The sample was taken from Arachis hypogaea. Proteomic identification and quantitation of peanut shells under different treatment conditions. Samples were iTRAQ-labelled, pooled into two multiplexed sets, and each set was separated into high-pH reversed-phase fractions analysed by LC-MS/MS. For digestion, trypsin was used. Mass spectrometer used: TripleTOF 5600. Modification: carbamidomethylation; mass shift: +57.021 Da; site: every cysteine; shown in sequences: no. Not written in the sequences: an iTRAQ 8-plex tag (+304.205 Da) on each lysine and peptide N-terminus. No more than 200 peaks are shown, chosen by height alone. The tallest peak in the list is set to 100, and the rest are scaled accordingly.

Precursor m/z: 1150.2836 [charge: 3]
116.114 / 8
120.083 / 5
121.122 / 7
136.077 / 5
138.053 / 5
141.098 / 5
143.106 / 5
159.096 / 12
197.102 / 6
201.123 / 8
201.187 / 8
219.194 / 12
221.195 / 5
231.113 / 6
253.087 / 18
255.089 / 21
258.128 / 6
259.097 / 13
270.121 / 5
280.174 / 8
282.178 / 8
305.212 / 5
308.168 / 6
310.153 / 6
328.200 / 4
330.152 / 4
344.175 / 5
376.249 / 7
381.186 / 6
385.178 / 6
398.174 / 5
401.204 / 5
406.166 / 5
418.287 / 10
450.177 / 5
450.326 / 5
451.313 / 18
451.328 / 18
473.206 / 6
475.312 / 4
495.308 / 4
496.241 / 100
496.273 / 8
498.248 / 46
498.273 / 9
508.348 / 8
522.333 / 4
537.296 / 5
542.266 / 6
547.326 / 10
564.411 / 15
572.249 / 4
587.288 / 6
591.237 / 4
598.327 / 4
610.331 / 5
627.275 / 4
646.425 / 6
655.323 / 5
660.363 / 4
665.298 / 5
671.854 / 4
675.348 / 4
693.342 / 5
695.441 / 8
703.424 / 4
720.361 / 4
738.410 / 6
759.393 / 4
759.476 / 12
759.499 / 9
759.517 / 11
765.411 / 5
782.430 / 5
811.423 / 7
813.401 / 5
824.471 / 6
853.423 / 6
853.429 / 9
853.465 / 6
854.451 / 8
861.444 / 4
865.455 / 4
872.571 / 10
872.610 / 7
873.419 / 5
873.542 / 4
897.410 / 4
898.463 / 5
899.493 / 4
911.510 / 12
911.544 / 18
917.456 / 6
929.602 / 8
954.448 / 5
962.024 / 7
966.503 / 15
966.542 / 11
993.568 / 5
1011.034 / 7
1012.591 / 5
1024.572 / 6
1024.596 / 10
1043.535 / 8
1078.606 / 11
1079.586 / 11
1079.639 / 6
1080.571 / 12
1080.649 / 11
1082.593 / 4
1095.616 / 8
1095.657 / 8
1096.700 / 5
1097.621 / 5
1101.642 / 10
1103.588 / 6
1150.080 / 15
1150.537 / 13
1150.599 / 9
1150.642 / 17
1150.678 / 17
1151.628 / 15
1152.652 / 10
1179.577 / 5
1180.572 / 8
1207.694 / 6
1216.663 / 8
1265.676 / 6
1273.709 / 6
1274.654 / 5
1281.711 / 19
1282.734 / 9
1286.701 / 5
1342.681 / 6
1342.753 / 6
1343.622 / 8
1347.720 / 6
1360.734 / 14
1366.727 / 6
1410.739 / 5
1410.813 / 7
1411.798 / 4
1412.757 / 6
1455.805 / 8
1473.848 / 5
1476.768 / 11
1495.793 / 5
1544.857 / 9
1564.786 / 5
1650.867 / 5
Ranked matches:
1. AFSQDLIAGGTESSAVTVEWAISEMLK (near certain, 99%)
Mass error: +6.7 ppm; Share of listed intensity explained: 16%; Backbone bonds with an ion: 14 of 26; Neutral mass: 3447.829 Da; Residues whose order the peaks leave open: F2-Q4, A8-V18
Ions assigned: 116.114 tag reporter, 121.122 tag reporter, 305.212 intact tag, 376.249 b1, 451.313 y1, 564.411 y2, 695.441 y3, 738.410 b4, 824.471 y4, 853.429 b5, 911.510 y5, 966.503 b6, 1024.596 y6, 1078.606 y7-NH3, 1079.586 b7, 1095.657 y7, 1281.711 y8, 1347.720 b11-H2O, 1410.739 y9, 1476.768 b12-H2O, 1564.786 b13-NH3